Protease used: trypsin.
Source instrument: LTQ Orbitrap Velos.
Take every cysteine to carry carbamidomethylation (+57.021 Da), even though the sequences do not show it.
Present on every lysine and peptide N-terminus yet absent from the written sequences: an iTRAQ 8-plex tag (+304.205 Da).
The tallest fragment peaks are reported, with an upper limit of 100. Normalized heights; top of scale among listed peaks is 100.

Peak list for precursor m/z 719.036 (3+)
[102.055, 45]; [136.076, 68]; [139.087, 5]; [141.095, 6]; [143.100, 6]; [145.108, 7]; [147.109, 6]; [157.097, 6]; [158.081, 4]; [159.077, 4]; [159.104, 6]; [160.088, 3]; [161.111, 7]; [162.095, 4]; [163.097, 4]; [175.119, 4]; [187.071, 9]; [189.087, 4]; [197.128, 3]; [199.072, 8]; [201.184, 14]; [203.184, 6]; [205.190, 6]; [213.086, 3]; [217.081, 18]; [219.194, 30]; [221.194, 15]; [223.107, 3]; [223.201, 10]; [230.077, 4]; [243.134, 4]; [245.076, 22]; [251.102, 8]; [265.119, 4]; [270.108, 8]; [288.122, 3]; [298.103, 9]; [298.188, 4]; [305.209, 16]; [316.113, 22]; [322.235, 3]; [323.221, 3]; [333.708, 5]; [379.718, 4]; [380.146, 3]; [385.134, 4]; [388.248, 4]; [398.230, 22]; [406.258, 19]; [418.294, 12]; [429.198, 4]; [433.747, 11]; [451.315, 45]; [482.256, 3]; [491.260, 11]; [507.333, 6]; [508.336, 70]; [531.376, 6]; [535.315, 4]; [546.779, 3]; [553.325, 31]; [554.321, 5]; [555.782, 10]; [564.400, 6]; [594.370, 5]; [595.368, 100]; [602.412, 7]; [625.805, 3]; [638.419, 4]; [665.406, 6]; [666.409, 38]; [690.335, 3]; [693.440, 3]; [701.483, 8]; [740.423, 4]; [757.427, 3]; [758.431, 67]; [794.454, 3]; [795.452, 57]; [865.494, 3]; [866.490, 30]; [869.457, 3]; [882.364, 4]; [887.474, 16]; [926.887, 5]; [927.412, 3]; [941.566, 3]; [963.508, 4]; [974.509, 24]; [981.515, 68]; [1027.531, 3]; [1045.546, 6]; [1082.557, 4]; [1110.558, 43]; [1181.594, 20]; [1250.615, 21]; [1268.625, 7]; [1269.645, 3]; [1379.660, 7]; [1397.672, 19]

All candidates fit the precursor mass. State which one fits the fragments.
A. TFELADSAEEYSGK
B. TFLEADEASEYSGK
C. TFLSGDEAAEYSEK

Answer: B

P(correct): 99%
Peak assignments: [(595.368, "y3"), (508.336, "y2"), (136.076, "immonium Y"), (981.515, "b6"), (758.431, "y4"), (795.452, "b4"), (451.315, "y1"), (102.055, "immonium E"), (1110.558, "b7"), (666.409, "b3"), (553.325, "b2"), (866.490, "b5"), (974.509, "y6"), (245.076, "int. DE"), (316.113, "int. EAD"), (1250.615, "b9-H2O"), (1181.594, "b8"), (1397.672, "b10"), (406.258, "b1"), (217.081, "int. SE"), (305.209, "cleaved tag"), (887.474, "y5"), (187.071, "int. AD"), (298.103, "int. EAD-H2O"), (251.102, "int. YS"), (199.072, "int. SE-H2O"), (1379.660, "b10-H2O"), (1268.625, "b9"), (1045.546, "y7"), (1082.557, "a7"), (740.423, "y4-H2O"), (189.087, "int. SE-CO"), (243.134, "int. LE"), (963.508, "b6-H2O"), (429.198, "int. LEAD"), (159.077, "int. AS"), (535.315, "b2-H2O"), (379.718, "y4^2"), (638.419, "a3"), (298.188, "y3^2"), (223.107, "int. YS-CO"), (380.146, "int. SEY"), (869.457, "y5-H2O"), (1027.531, "y7-H2O")]